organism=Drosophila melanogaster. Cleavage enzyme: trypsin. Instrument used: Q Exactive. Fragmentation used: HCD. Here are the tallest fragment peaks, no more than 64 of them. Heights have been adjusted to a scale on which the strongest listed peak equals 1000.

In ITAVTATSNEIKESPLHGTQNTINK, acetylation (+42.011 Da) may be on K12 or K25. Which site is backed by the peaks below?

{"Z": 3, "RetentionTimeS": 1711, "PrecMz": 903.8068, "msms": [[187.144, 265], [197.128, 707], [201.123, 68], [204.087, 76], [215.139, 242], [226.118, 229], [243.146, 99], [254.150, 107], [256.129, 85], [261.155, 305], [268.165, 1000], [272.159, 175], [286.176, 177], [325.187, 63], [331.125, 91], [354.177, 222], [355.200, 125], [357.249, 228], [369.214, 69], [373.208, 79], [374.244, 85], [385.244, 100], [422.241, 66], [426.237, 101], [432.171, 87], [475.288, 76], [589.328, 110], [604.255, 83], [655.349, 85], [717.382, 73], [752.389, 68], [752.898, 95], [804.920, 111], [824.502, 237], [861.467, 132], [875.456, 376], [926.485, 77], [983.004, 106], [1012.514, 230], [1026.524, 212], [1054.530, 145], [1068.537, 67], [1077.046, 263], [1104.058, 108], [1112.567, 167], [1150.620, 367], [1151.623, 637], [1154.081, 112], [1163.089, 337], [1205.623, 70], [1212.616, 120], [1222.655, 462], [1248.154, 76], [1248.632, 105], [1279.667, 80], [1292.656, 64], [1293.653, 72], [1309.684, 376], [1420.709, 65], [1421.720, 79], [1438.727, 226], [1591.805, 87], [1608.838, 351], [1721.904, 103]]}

It is K12, and not K25, that fits y(8)+ at 875.456, y(11)+ at 1222.655 and y(12)+ at 1309.684. The modification is assigned to K12: ITAVTATSNEIK[Acetyl]ESPLHGTQNTINK.

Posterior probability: 99%
Identified fragments: 261.16 is y(2)+ | 374.24 is y(3)+ | 475.29 is y(4)+ | 589.33 is y(5)+ | 717.38 is y(6)+ | 875.46 is y(8)+ | 1012.51 is y(9)+ | 1222.66 is y(11)+ | 1309.68 is y(12)+ | 655.35 is y(12)++ | 1438.73 is y(13)+ | 1608.84 is y(14)+ | 804.92 is y(14)++ | 1721.90 is y(15)+ | 861.47 is y(15)++ | 983.00 is y(17)++ | 1026.52 is y(18)++ | 1077.05 is y(19)++ | 1112.57 is y(20)++ | 1163.09 is y(21)++ | 1212.62 is y(22)++ | 1248.15 is y(23)++ | 215.14 is b(2)+ | 286.18 is b(3)+ | 385.24 is b(4)+ | 243.15 is y(2)-H2O+ | 1205.62 is y(11)-NH3+ | 1292.66 is y(12)-NH3+ | 1420.71 is y(13)-H2O+ | 1591.81 is y(14)-NH3+ | 1068.54 is y(19)-NH3++ | 1104.06 is y(20)-NH3++ | 1154.08 is y(21)-H2O++ | 197.13 is b(2)-H2O+ | 268.17 is b(3)-H2O+ | 187.14 is a(2)+ | 357.25 is a(4)+ | 201.12 is internal-VT | 254.15 is internal-TAV-H2O | 272.16 is internal-TAV | 331.13 is internal-SNE | 373.21 is internal-TAVT | 432.17 is internal-TSNE | 1293.65 is y(12)-NH3+ iso1 | 1421.72 is y(13)-H2O+ iso1